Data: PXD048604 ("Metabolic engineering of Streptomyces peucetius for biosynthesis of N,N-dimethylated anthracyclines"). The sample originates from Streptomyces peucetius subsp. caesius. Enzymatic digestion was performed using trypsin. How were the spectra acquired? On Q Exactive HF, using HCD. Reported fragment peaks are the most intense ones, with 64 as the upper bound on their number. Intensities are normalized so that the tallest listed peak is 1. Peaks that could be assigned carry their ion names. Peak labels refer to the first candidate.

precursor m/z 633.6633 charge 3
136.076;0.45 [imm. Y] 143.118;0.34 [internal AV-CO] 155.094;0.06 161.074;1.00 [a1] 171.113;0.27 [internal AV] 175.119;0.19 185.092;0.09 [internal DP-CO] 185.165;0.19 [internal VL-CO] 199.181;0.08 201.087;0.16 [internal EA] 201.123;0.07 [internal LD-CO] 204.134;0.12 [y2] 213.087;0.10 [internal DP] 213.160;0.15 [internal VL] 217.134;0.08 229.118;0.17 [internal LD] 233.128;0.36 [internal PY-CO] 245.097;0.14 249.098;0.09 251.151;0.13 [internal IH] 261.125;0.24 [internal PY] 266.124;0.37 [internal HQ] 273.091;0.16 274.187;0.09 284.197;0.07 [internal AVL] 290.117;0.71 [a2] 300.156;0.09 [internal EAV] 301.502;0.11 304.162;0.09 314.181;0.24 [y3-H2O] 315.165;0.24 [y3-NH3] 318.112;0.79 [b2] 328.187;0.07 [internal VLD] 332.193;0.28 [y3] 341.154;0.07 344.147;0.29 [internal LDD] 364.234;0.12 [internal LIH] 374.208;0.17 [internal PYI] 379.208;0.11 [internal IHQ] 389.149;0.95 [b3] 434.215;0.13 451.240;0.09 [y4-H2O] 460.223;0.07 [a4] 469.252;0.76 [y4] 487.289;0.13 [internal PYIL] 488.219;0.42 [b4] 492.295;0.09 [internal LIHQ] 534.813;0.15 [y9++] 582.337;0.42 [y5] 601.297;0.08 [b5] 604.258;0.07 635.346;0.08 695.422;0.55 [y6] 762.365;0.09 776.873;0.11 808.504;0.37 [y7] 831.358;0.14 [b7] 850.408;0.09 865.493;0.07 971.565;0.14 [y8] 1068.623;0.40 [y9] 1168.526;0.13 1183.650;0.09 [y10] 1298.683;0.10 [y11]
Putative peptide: [+57.0215]-MEAVLDDPYILIHQGK (prob. 0.65); else M[+57.0215]EAVLDDPYILIHQGK (prob. 0.05)
These differ only in where the modification sits.
Observed mass: 1897.968 Da